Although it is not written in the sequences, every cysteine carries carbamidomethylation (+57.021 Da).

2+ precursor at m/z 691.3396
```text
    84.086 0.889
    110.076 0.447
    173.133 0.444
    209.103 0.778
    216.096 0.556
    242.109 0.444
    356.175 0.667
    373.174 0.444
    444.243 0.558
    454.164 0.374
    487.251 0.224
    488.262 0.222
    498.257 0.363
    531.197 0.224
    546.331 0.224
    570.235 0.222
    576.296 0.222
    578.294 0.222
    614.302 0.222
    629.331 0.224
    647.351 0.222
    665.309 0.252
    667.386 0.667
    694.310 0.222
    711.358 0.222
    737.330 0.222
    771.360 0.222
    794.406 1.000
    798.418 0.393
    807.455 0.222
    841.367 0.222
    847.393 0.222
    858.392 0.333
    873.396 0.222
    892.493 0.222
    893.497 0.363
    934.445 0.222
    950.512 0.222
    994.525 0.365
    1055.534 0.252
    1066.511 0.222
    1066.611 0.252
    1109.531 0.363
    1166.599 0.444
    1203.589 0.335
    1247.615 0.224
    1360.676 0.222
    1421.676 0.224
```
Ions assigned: y6 647.351 | y7 794.406 | y8 893.497 | y9 994.525 | y11 1166.599 | b2 216.096 | y6-H2O 629.331
Candidate: NTGDTVFTGTVNR (prob. 90%)
Mods: none; Mass error: +0.9 ppm; Protein: Zinc-transporting ATPase (zosA, O31688); Protein positions: 198-210; Taxon: Bacillus subtilis

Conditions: Organism: Bacillus subtilis. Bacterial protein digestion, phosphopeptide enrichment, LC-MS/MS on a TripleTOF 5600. Sample conditions: extract: phosphopeptide enrichment. Proteins were cut into peptides with trypsin. What were the spectra measured on? TripleTOF 5600.